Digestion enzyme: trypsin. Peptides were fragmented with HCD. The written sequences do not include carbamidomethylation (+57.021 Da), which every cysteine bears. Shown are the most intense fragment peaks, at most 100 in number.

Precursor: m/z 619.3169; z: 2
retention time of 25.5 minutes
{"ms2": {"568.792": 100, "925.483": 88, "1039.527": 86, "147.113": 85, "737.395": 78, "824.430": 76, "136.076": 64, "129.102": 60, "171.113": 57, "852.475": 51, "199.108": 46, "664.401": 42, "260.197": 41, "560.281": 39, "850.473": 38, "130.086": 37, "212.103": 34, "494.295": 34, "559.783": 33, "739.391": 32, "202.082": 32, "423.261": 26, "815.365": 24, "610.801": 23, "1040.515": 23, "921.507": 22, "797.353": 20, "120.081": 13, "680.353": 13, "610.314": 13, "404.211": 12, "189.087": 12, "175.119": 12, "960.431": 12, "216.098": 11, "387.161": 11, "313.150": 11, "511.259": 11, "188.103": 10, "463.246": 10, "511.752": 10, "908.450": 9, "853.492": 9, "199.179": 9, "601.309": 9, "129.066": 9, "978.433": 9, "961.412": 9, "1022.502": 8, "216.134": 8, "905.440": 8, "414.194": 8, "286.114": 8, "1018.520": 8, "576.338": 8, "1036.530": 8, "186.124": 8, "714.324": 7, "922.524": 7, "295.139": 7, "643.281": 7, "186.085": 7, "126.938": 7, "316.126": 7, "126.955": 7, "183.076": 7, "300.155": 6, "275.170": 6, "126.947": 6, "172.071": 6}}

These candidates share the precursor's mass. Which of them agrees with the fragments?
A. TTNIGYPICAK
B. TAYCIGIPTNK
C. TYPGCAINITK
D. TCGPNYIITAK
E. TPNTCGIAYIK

E, which is TPNTCGIAYIK.

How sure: 0.99
Peaks accounted for:
568.792 y(10)²⁺
925.483 y(8)
1039.527 y(9)
147.113 y(1)
824.430 y(7)
136.076 immonium Y
129.102 y(1)-H2O
171.113 a(2)
199.108 b(2)
664.401 y(6)
260.197 y(2)
560.281 y(10)-NH3²⁺
130.086 y(1)-NH3
212.103 internal PN
494.295 y(4)
559.783 y(10)-H2O²⁺
423.261 y(3)
815.365 b(8)
610.801 prec-NH3²⁺
797.353 b(8)-H2O
610.314 prec-H2O²⁺
404.211 y(7)-NH3²⁺
960.431 b(9)-H2O
216.098 internal NT
313.150 b(3)
511.259 y(9)-H2O²⁺
188.103 internal NT-CO
463.246 y(8)²⁺
511.752 y(9)-NH3²⁺
908.450 y(8)-NH3
978.433 b(9)
961.412 b(9)-NH3
1022.502 y(9)-NH3
414.194 b(4)
295.139 b(3)-H2O